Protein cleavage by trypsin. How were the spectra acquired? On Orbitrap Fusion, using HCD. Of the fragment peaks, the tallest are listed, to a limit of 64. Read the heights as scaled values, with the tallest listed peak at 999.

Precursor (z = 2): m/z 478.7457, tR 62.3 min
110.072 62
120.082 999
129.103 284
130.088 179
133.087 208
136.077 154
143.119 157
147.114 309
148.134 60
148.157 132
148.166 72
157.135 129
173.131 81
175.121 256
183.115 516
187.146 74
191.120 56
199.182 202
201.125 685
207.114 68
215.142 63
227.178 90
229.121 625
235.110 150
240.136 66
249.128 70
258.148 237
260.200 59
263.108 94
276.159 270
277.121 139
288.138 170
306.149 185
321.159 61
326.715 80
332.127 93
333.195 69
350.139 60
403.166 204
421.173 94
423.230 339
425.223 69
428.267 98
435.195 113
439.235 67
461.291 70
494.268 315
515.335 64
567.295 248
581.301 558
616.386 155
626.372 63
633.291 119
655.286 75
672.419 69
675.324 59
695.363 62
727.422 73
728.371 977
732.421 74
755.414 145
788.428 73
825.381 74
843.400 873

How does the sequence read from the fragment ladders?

Precursor neutral mass is 955.477 Da (m/z 478.7457, charge state 2+).

y series, C-terminal end first, starting from the mass of water plus a proton (19.018):
y1 147.114: +128.096 = K
y2 276.159: +129.045 = E
y3 423.230: +147.071 = F
y4 494.268: +71.038 = A
y5 581.301: +87.033 = S
y6 728.371: +147.070 = F
y7 843.400: +115.029 = D
The gap from the last y ion to the whole peptide (MH+) is 113.08, which corresponds to L/I

The spectrum matches LDFSAFEK, whose calculated mass is 955.465 Da. Telling L from I takes more than these masses.

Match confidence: 0.99
Explained peaks:
m/z 120.082: immonium F
m/z 129.103: y1-18
m/z 130.088: y1-17
m/z 147.114: y1
m/z 201.125: a2
m/z 207.114: int FS-28
m/z 229.121: b2
m/z 235.110: int FS
m/z 249.128: int FE-28
m/z 258.148: y2-18
m/z 263.108: int DF
m/z 276.159: y2
m/z 277.121: int FE
m/z 288.138: int FSA-18
m/z 306.149: int FSA
m/z 332.127: int DFS-18
m/z 350.139: int DFS
m/z 423.230: y3
m/z 435.195: int SAFE
m/z 494.268: y4
m/z 581.301: y5
m/z 728.371: y6
m/z 825.381: y7-18
m/z 843.400: y7